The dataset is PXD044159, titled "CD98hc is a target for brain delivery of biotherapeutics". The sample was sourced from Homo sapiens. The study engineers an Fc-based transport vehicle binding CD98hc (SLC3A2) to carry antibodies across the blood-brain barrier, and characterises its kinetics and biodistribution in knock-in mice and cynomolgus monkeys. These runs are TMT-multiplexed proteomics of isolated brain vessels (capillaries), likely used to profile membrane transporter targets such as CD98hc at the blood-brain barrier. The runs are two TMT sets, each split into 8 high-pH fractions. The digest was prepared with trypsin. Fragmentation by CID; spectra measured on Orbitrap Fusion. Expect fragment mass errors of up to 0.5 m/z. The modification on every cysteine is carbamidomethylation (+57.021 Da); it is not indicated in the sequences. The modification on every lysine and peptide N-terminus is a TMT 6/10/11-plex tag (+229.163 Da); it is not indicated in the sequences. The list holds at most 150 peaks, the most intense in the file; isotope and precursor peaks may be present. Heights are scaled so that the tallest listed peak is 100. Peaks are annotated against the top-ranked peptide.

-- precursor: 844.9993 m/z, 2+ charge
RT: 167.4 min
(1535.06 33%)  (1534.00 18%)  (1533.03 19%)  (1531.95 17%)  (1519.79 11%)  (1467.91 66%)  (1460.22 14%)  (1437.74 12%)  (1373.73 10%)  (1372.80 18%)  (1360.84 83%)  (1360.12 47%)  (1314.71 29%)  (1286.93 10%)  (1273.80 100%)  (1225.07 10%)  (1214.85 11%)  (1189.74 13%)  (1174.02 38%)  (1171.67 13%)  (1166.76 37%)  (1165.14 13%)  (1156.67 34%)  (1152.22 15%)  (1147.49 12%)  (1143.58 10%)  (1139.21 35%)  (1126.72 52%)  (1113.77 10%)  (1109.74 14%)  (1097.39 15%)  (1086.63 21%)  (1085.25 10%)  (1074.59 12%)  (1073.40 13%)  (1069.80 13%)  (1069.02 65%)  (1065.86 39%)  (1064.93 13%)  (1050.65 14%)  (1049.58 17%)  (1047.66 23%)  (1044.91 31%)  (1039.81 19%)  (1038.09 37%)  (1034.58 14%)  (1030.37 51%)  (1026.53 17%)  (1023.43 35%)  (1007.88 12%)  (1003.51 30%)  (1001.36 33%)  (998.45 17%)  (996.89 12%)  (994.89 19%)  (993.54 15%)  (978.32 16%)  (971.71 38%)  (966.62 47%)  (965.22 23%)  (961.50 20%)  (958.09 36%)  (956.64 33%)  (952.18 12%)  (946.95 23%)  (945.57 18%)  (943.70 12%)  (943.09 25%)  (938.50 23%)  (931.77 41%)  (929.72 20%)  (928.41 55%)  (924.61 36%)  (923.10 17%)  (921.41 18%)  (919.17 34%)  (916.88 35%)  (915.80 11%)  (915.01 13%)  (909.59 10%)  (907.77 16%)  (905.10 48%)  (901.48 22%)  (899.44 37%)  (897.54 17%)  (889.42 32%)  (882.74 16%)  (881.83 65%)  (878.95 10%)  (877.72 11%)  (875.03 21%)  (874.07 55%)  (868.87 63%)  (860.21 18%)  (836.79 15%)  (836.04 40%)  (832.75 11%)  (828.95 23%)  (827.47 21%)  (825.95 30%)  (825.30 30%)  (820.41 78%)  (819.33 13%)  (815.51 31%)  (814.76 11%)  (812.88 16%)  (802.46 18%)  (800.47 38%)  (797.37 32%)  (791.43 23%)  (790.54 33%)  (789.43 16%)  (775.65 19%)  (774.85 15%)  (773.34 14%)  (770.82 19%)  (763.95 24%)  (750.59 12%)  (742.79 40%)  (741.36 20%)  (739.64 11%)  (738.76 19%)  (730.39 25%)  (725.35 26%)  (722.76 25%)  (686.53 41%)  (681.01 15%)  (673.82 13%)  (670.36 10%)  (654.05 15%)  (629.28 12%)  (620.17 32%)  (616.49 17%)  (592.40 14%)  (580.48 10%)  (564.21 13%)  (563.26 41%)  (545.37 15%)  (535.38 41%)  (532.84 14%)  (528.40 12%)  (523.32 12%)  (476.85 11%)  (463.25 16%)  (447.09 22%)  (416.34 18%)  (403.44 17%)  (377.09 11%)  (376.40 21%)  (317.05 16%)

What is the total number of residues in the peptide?
Number of residues: 11.

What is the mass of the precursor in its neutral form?
Subtract 1.00728 from the m/z and multiply the result by 2: 1687.984 Da.

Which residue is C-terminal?
Lysine, written K.

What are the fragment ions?
376.40 y1 +K, 523.32 y2 +F, 686.53 y3 +Y, 800.47 y4 +N, 899.44 y5 +V, 1126.72 y8 +GGL, 1273.80 y9 +F, 1372.80 y10 +V, 317.05 b1 +S, 416.34 b2 +V, 563.26 b3 +F, 620.17 b4 +G, 790.54 b6 +GL, 889.42 b7 +V, 1003.51 b8 +N, 1166.76 b9 +Y, 545.37 b3-H2O, 592.40 a4, 535.38 a3 or y7++, 836.04 prec-H2O++, 564.21 b3 M+1, 1373.73 y10 M+1

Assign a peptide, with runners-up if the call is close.
SVFGGLVNYFK
Confidence: 90%